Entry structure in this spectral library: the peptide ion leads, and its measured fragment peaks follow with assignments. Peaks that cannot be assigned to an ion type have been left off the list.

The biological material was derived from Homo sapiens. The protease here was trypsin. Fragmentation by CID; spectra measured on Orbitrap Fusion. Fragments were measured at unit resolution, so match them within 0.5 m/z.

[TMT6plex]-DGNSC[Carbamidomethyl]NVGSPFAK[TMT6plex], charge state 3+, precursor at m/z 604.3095
346.42 | 83 = y4^2
376.30 | 65 = y1
377.15 | 11 = y1 M+1
418.48 | 8 = y6^2
439.32 | 11 = b6^2
447.61 | 65 = y2
468.15 | 18 = y7^2
488.99 | 100 = b7^2
517.53 | 23 = b8^2
561.11 | 55 = b9^2
594.43 | 29 = y3
598.60 | 15 = precursor-H2O^3
682.89 | 13 = b11^2
691.35 | 56 = y4
692.54 | 24 = y4 M+1
718.35 | 8 = b12^2
Confidence in the match: 99%

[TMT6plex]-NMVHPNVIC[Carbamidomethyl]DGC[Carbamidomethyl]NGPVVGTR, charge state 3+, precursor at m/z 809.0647
333.18 | 17 = y3
356.22 | 5 = b4^2
432.26 | 11 = y4
462.04 | 60 = b6^2
475.28 | 10 = b2
511.58 | 73 = b7^2
546.23 | 7 = a3
568.18 | 46 = b8^2
574.32 | 33 = b3
575.47 | 11 = b3 M+1
628.36 | 12 = y6
648.03 | 23 = b9^2
683.34 | 13 = a4
685.40 | 24 = y7
686.51 | 12 = y7 M+1
696.33 | 28 = b10-H2O^2
705.61 | 64 = b10^2
711.31 | 100 = b4
733.85 | 9 = b11^2
782.31 | 12 = y8-NH3
783.31 | 6 = y8-NH3 M+1
791.38 | 20 = b5-NH3
799.32 | 14 = y8
858.32 | 66 = y16^2
870.96 | 17 = b13^2
899.90 | 16 = b14^2
959.29 | 7 = y9
997.90 | 35 = b16^2
1041.57 | 7 = y19^2
1047.34 | 40 = b17^2
1291.28 | 34 = y12
1292.35 | 30 = y12 M+1
1404.54 | 17 = y13
1405.51 | 18 = y13 M+1
1503.66 | 5 = y14
Confidence in the match: 99%